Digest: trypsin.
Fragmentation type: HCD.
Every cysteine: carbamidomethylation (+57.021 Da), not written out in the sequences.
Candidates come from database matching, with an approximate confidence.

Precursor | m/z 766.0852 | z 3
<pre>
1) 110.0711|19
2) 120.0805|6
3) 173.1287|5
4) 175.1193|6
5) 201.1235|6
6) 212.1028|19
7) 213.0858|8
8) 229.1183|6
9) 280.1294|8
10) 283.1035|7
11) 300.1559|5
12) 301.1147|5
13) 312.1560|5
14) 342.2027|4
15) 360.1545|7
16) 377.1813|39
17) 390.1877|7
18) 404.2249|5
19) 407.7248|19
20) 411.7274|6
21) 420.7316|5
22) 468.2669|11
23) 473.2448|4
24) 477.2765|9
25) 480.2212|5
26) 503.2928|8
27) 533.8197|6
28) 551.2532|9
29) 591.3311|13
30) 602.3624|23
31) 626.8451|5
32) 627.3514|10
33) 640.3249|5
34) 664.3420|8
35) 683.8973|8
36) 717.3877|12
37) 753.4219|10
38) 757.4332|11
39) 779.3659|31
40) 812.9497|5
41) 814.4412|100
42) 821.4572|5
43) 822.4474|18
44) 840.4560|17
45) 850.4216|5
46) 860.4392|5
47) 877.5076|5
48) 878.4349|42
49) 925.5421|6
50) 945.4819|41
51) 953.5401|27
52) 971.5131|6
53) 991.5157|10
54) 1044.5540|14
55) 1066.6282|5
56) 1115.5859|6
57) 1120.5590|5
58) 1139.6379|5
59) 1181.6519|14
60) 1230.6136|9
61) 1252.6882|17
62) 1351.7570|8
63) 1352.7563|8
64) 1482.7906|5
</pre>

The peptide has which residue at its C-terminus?
Arginine (R)

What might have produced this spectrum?
GRPIESLSLIDAVMPDVVQTR
Confidence: very high, 99%

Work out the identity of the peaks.
- 814.4412: y7
- 945.4819: y8
- 953.5401: b9
- 602.3624: y5
- 407.7248: y7++
- 822.4474: b8-H2O
- 1252.6882: b12
- 840.4560: b8
- 1044.5540: y9
- 1181.6519: b11
- 591.3311: b11++
- 717.3877: y6
- 468.2669: b9-H2O++
- 753.4219: b7
- 1230.6136: y11
- 477.2765: b9++
- 213.0858: int(PD)
- 1352.7563: b13 13C
- 503.2928: y4
- 1351.7570: b13
- 229.1183: int(ID)
- 925.5421: a9
- 533.8197: b10++
- 201.1235: int(SL)
- 411.7274: b8-H2O++
- 1115.5859: y10
- 175.1193: y1
- 300.1559: int(IDA)
- 173.1287: int(SL-CO)
- 626.8451: b12++
- 1482.7906: b14
- 312.1560: int(PDV)
- 1066.6282: b10
- 404.2249: y3
- 420.7316: b8++
- 640.3249: int(PDVVQT)
- 473.2448: y8++
- 342.2027: int(LID)

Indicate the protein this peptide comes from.
F-box-like/WD repeat-containing protein TBL1X (Tbl1x, Q9QXE7), residues 75 to 95 (other genes whose proteins hold it: 1).

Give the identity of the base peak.
You are looking at y7 at m/z 814.4412, which corresponds to the last 7 residues (PDVVQTR), charge 1+.

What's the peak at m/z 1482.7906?
The identity of the m/z 1482.7906 peak is b14: the first 14 residues (GRPIESLSLIDAVM), charge 1+.

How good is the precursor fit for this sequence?
Using the theoretical m/z of 766.0825, one obtains an error of +3.5 ppm.